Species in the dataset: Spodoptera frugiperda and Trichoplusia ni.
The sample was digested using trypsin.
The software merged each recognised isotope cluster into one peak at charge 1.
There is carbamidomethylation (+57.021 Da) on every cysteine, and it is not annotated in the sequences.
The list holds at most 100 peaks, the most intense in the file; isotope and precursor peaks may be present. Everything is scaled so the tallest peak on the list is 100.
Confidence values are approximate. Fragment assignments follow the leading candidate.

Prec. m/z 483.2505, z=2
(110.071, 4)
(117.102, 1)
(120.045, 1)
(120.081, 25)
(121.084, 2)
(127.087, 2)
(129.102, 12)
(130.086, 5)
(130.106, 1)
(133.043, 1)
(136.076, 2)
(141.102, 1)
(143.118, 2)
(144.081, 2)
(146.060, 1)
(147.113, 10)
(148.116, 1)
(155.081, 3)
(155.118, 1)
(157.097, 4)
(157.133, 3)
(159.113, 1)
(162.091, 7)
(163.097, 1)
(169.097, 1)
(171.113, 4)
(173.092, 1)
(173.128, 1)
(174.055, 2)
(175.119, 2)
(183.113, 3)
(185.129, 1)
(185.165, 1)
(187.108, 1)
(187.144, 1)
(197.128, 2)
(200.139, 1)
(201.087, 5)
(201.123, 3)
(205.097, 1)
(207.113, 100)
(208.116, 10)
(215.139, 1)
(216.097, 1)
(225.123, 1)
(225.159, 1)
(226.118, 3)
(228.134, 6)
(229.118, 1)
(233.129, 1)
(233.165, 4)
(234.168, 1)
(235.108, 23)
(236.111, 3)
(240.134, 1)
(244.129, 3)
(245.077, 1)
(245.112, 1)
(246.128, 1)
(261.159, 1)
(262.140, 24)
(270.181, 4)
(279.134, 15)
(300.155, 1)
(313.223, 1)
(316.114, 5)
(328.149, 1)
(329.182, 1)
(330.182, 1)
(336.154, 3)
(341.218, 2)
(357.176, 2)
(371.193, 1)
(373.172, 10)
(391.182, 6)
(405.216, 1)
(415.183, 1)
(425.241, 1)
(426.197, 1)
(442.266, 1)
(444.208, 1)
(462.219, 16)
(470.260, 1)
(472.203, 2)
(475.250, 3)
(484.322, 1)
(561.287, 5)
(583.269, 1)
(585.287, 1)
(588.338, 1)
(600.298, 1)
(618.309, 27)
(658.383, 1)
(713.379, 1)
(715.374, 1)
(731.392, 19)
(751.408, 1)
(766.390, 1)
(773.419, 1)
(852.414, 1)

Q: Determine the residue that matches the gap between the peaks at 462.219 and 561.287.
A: The gap is 99.068, which matches valine (V), residue mass 99.068.

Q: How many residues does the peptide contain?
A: 9 residues.

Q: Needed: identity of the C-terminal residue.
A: It is lysine (K).

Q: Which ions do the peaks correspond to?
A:
120.08: immonium F
121.08: immonium F M+1
129.10: y1-H2O
130.09: y1-NH3
130.11: y1-H2O M+1
143.12: int. LG-CO
147.11: y1
148.12: y1 M+1
157.10: int. GV
171.11: int. LG
173.09: int. AE-CO
201.09: int. AE
207.11: a2
208.12: a2 M+1
228.13: int. GVA
233.17: int. FL-CO
234.17: int. FL-CO M+1
235.11: b2
236.11: b2 M+1
244.13: y2-H2O
245.08: int. ED
245.11: y2-NH3
261.16: int. FL
262.14: y2
270.18: int. LGV
300.16: int. VAE
316.11: int. AED
330.18: b3-H2O
341.22: int. LGVA
357.18: int. GVAE
373.17: y3-H2O
391.18: y3
405.22: b4
415.18: int. VAED
444.21: y4-H2O
462.22: y4
561.29: y5
600.30: y6-H2O
618.31: y6
713.38: y7-H2O
731.39: y7

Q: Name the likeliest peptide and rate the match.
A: SFLGVAEDK
Estimated probability: 99%

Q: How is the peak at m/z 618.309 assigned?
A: The peak at m/z 618.309 is y6: the last 6 residues (GVAEDK), charge 1+.

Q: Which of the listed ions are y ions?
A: y1, y2, y3, y4, y5, y6 and y7.